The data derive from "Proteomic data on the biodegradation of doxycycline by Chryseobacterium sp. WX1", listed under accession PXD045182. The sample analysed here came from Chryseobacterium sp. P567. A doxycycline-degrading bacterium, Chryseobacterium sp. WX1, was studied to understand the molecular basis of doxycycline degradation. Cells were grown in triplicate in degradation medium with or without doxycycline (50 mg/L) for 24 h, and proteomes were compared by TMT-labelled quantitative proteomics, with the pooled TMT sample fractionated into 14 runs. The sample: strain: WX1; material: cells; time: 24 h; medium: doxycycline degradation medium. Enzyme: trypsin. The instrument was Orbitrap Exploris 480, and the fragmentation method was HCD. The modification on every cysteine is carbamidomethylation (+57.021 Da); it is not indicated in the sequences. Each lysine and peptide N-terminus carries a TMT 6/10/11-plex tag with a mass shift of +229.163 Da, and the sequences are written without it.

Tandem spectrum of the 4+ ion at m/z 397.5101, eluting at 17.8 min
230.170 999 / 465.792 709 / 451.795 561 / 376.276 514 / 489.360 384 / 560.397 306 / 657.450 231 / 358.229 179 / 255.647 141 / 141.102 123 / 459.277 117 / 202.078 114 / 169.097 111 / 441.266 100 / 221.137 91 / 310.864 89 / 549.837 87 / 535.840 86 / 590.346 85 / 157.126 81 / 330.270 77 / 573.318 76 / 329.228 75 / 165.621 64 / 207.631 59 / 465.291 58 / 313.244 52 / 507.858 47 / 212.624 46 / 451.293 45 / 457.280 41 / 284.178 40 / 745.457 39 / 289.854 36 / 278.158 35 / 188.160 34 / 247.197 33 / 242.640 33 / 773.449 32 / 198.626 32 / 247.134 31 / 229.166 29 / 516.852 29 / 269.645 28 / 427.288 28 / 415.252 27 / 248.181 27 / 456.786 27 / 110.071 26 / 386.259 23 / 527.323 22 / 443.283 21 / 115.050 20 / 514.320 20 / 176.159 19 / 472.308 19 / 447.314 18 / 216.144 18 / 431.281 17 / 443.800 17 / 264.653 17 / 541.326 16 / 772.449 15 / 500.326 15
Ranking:
- QTNKPAIK - 99%
Elemental formula: C63[13C]12H130N15[15N]3O18; Calculated monoisotopic mass: 1586.0124 Da; Mass error: -0.7 ppm; Explained intensity: 64%; Neutral mass: 1586.011 Da
Ions assigned:
376.276  y1
489.360  y2
560.397  y3
657.450  y4
329.228  y4++
507.858  y5++
358.229  b1
459.277  b2
573.318  b3
465.792  b4++
514.320  b5++
549.837  b6++
441.266  b2-H2O
456.786  b4-H2O++
457.280  b4-NH3++
541.326  b6-NH3++
431.281  a2
141.102  internal PA-CO
169.097  internal PA
472.308  internal NK
230.170  tag ion